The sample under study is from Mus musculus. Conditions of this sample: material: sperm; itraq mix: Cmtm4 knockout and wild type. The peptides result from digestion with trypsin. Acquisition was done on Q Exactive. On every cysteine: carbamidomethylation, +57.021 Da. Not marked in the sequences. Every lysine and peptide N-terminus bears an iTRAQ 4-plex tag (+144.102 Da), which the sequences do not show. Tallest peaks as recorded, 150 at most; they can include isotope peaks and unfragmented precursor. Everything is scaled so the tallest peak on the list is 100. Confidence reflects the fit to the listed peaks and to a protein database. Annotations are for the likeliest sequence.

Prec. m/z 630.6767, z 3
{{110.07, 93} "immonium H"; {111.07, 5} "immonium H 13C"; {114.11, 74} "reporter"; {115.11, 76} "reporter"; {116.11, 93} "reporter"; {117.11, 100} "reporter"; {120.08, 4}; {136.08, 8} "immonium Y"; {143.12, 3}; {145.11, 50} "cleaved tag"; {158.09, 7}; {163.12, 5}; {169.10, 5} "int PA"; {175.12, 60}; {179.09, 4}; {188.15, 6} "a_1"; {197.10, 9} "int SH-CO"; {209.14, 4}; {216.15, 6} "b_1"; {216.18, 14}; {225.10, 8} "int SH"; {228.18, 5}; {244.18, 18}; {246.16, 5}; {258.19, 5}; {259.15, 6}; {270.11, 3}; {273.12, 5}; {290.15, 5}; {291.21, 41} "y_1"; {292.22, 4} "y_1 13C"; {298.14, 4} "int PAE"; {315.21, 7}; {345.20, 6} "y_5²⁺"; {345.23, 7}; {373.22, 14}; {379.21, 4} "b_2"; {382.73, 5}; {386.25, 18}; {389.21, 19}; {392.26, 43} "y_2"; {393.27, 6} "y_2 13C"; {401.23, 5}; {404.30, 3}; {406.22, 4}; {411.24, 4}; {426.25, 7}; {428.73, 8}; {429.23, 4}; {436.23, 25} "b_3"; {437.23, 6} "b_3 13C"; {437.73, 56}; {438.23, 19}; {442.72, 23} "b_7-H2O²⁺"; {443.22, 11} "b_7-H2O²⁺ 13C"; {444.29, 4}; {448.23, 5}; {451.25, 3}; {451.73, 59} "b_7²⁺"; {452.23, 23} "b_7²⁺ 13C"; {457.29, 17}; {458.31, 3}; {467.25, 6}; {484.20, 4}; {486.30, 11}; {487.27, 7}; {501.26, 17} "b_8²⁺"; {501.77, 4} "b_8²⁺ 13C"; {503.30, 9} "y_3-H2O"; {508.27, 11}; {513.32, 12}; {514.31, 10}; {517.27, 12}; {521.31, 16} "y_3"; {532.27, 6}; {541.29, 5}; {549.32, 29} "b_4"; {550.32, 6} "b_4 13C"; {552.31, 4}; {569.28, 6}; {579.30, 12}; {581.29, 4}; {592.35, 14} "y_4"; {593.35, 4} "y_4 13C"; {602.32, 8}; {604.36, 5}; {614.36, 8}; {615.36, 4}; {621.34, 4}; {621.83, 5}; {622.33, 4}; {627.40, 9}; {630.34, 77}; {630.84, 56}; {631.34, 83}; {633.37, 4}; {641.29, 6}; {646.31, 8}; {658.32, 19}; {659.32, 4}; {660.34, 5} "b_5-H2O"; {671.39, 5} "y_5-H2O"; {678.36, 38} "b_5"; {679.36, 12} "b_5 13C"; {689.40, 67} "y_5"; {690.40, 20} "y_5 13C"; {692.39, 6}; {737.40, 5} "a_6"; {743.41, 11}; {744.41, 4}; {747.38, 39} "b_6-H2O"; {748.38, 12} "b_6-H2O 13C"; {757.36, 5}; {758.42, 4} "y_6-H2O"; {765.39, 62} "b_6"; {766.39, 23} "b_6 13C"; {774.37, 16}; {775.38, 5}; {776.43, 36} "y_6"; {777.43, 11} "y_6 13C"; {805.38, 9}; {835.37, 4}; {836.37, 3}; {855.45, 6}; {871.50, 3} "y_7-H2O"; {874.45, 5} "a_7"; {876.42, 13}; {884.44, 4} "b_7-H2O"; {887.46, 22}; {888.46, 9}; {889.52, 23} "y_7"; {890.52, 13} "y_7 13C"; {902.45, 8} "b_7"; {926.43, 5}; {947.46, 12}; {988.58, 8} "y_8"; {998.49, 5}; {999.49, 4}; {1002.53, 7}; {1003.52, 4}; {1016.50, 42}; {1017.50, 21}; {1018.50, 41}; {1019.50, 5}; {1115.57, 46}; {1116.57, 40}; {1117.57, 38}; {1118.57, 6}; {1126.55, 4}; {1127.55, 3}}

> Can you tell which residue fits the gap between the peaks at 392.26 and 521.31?
A gap of 129.05 fits glutamate (E), residue mass 129.04.

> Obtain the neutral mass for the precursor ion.
It comes to 1889.008 Da, via (m/z − 1.00728) × 3.

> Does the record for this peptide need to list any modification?
None.

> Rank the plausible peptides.
AYGIESHVLSPAETK
How sure: 99%
Lower-ranked matches: none

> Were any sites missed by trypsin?
Zero.